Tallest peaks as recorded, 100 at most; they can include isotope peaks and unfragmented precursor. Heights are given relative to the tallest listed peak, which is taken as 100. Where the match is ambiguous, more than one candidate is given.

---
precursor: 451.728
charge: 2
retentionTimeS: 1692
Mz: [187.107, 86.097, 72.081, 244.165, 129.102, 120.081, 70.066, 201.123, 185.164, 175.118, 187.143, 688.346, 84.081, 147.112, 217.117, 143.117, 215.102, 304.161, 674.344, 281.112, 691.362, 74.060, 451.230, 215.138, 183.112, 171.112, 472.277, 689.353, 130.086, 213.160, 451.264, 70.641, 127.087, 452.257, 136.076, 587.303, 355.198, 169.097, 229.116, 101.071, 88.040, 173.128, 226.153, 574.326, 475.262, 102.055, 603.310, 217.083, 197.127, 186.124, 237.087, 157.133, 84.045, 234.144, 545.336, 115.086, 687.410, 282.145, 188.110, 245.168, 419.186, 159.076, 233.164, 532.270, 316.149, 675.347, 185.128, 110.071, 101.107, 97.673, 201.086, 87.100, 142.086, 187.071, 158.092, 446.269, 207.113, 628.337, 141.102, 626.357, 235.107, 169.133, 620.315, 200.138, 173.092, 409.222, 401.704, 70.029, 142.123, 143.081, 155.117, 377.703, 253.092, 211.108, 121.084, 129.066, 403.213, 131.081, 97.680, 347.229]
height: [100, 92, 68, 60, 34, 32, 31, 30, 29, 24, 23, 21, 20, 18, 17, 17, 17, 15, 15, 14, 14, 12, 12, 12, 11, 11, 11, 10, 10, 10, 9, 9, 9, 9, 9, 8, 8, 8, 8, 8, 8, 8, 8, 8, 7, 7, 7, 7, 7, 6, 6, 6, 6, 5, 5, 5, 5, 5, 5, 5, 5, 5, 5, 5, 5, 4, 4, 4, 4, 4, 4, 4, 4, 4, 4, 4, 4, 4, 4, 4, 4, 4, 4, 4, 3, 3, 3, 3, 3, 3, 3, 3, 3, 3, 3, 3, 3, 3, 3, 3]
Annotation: 187.107 is a2, 72.081 is imm. V, 244.165 is y2, 129.102 is y1-H2O, 70.066 is imm. P, 688.346 is y6, 84.081 is imm. K-NH3, 147.112 is y1, 215.102 is b2, 74.060 is imm. T, 472.277 is y4, 689.353 is y6+i, 130.086 is y1-NH3, 587.303 is y5, 355.198 is y3-H2O, 88.040 is a1, 226.153 is y2-H2O, 188.110 is a2+i, 245.168 is y2+i, 316.149 is b3, 101.107 is imm. K
Putative IDs:
1) DVTDVQ[+0.9840]PK - 0.98
Molecular formula: C38H63N9O16
Monoisotopic mass: 901.4393 Da
Share of listed intensity explained: 40%
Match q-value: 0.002

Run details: The digest was prepared with trypsin. Acquisition: HCD on Q Exactive Plus.